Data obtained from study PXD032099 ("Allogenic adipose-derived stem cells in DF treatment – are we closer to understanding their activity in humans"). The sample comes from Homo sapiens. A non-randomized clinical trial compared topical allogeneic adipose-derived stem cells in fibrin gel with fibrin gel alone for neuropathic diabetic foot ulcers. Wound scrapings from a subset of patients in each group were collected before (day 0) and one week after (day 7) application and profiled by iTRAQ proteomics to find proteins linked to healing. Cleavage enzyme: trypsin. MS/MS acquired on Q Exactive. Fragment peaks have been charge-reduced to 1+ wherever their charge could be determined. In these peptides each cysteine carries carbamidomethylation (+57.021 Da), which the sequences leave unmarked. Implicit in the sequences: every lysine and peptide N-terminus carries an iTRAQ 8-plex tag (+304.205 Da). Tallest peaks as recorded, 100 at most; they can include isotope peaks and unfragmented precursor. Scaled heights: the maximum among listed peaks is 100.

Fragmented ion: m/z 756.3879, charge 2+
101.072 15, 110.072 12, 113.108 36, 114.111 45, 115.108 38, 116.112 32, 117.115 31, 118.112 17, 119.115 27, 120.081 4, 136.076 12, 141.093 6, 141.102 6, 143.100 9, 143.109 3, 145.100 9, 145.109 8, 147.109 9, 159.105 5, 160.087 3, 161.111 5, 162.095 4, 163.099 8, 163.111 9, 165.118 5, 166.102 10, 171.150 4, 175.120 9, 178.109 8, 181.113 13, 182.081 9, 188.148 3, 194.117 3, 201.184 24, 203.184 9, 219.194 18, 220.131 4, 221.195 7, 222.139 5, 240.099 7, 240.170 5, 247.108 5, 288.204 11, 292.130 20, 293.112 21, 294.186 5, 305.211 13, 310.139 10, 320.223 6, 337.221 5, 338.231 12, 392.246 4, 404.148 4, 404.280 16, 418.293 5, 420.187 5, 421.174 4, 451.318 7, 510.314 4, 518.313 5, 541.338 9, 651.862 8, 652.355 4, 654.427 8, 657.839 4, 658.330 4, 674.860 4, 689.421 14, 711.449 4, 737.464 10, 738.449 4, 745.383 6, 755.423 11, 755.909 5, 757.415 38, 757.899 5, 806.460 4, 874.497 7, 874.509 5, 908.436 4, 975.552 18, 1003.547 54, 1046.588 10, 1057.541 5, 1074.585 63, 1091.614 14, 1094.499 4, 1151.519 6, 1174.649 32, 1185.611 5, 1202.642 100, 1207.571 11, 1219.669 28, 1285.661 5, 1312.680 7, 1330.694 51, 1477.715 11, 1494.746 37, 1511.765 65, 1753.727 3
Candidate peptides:
  LRDANEAQQY, 99%
Modified residues: only the fixed ones
Calculated mass: 1510.7683 Da
Mass error: -4.6 ppm
Matched intensity: 57%
Bonds covered: 7 of 9
Source protein: Spectrin beta chain, erythrocytic (SPTB, P11277)
Position in protein: 1580-1589
Measured neutral mass: 1510.761 Da
Peak identities:
ion	m/z
b8+	1202.642
p+	1511.765
b7+	1074.585
b6+	1003.547
b9+	1330.694
reporter	114.111
reporter	115.108
reporter	113.108
reporter	116.112
a8+	1174.649
reporter	117.115
reporter	119.115
y2-NH3+	293.112
y2-H2O+	292.130
a6+	975.552
reporter	118.112
immonium Q	101.072
b3+	689.421
whole tag	305.211
immonium Y	136.076
y2+	310.139
a7+	1046.588
y1+	182.081
b9-H2O+	1312.680
b8-NH3+	1185.611
b5+	874.509
b1+	418.293
b7-NH3+	1057.541
y3-H2O+	420.187
y9+	1094.499
y3-NH3+	421.174